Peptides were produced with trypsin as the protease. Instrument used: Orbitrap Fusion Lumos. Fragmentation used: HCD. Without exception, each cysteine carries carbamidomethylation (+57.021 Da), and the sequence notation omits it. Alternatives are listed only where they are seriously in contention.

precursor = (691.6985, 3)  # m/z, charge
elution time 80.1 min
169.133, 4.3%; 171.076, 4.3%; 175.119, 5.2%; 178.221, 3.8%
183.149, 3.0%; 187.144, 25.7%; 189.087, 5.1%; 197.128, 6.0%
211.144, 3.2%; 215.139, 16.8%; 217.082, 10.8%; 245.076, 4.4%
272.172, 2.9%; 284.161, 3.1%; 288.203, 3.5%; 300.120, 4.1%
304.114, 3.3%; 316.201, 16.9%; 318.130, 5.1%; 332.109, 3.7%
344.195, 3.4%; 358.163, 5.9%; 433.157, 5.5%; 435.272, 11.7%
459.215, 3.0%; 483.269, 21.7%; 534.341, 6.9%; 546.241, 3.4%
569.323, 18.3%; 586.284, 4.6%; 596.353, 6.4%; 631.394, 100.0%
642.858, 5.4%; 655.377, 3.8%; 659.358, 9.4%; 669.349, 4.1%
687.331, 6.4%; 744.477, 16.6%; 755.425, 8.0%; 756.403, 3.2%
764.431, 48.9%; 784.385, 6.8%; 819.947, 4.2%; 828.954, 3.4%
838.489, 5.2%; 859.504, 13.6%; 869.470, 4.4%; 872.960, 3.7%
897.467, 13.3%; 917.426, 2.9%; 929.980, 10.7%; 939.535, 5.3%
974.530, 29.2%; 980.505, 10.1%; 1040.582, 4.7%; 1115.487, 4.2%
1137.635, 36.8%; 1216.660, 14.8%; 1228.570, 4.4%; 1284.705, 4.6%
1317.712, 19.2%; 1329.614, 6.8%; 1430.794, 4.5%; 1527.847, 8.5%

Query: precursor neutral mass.
2072.074 Da, from (m/z − 1.00728) × 3.

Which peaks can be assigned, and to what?
175.119: y1+ +R
288.203: y2+ +L
435.272: y3+ +F
534.341: y4+ +V
631.394: y5+ +P
316.201: y5++
744.477: y6+ +I
859.504: y7+ +D
974.530: y8+ +D
1216.660: y9+ +K[GG]
1317.712: y10+ +T
659.358: y10++
1430.794: y11+ +L
1527.847: y12+ +P
764.431: y12++
828.954: y13++ +E
929.980: y15++ +SD
980.505: y16++ +T
215.139: b2+ +IT
546.241: b5+ +SDE
1329.614: b11+
755.425: y12-H2O++
819.947: y13-H2O++
197.128: b2-H2O+
284.161: b3-H2O+
187.144: a2+
171.076: internal TS-H2O
183.149: internal PL-CO
189.087: internal TS
211.144: internal PL
217.082: internal DE-CO
245.076: internal DE
304.114: internal TSD
332.109: internal SDE
344.195: internal TK[GG]
433.157: internal TSDE
586.284: internal K[GG]DDI
784.385: internal PLTK[GG]DD

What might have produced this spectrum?
ITSDEPLTK[GG]DDIPVFLR (confidence 0.99)

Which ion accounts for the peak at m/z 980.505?
The peak at m/z 980.505 is y16++: the last 16 residues (TSDEPLTKDDIPVFLR), charge 2+.

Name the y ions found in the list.
y1, y2, y3, y4, y5, y6, y7, y8, y9, y10, y11, y12, y13, y15 and y16.

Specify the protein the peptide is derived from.
Ataxin-10 (ATXN10, Q9UBB4), residues 254 to 270.

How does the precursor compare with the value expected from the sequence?
Calculation gives m/z 691.7003, hence an error of -2.6 ppm.